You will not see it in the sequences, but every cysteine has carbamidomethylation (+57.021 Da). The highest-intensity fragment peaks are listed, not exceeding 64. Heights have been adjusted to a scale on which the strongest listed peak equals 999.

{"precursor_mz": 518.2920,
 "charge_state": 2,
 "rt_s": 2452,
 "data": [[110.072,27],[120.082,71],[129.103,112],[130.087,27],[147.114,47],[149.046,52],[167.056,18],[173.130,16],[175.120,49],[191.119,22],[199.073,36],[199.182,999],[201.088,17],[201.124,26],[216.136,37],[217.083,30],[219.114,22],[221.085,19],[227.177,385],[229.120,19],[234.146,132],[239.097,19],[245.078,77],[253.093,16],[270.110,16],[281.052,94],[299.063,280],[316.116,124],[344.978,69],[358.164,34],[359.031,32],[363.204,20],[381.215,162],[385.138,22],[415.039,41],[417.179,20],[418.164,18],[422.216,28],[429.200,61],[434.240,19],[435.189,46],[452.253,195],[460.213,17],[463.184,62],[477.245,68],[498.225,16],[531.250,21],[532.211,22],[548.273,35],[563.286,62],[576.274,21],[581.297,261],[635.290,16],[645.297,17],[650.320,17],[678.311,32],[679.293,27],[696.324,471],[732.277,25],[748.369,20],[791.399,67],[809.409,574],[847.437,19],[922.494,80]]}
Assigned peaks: 120.082 imm F; 129.103 y1-H2O; 130.087 y1-NH3; 147.114 y1; 191.119 internal AF-CO; 199.182 a2; 201.088 internal EA; 201.124 internal LN(+0.98)-CO; 216.136 y2-H2O; 217.083 internal N(+0.98)E-CO; 219.114 internal AF; 227.177 b2; 229.120 internal LN(+0.98); 234.146 y2; 245.078 internal N(+0.98)E; 316.116 internal N(+0.98)EA; 358.164 internal LN(+0.98)E; 363.204 y3-H2O; 381.215 y3; 429.200 internal LN(+0.98)EA; 434.240 y4-H2O; 435.189 internal EAFS; 452.253 y4; 463.184 internal N(+0.98)EAF; 563.286 y5-H2O; 581.297 y5; 678.311 y6-H2O; 679.293 y6-NH3; 696.324 y6; 791.399 y7-H2O; 809.409 y7; 922.494 y8
Candidate: ILLN(+0.98)EAFSK, probability 99%
Modifications: deamidation on N4; Formula: C48H78N10O15; Explained intensity: 78%; Taxon: Homo sapiens

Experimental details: The analysed material came from Homo sapiens. The proteins had been digested by trypsin. Peptide fragmentation: HCD.